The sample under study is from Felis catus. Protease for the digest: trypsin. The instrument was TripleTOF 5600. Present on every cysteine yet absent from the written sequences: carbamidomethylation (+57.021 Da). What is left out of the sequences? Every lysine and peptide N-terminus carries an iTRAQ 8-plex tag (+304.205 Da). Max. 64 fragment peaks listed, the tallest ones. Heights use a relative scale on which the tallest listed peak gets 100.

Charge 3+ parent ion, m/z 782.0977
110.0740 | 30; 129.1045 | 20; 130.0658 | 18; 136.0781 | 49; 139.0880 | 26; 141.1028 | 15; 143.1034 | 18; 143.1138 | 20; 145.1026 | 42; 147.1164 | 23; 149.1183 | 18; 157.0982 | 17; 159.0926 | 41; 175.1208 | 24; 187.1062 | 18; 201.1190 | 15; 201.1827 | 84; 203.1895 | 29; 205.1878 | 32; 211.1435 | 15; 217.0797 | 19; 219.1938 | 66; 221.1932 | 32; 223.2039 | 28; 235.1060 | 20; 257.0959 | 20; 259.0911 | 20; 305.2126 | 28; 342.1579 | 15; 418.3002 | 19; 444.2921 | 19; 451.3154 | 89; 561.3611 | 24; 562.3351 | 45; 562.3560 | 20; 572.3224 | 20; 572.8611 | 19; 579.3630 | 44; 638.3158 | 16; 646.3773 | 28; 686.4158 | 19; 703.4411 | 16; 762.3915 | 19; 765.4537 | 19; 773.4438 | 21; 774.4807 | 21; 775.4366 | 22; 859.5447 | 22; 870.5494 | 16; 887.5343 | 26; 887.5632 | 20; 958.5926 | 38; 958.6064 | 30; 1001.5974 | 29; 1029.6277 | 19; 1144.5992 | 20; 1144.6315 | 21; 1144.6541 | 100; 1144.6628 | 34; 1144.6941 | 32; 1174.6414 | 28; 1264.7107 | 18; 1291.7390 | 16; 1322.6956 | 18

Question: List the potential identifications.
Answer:
- RLEALAADFSSNWQK [confident]

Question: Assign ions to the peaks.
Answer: 451.3154 (y1); 159.0926 (imm. W); 958.5926 (b6); 1144.6628 (b8); 646.3773 (b9^2); 305.2126 (whole tag); 774.4807 (b4); 562.3560 (y2-17); 887.5632 (b5); 444.2921 (b5^2); 1029.6277 (b7); 686.4158 (b3-17); 765.4537 (y3); 870.5494 (b5-17); 1291.7390 (b9); 703.4411 (b3)

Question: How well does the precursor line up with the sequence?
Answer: The mass error is -3.6 ppm, as the calculated m/z is 782.1005.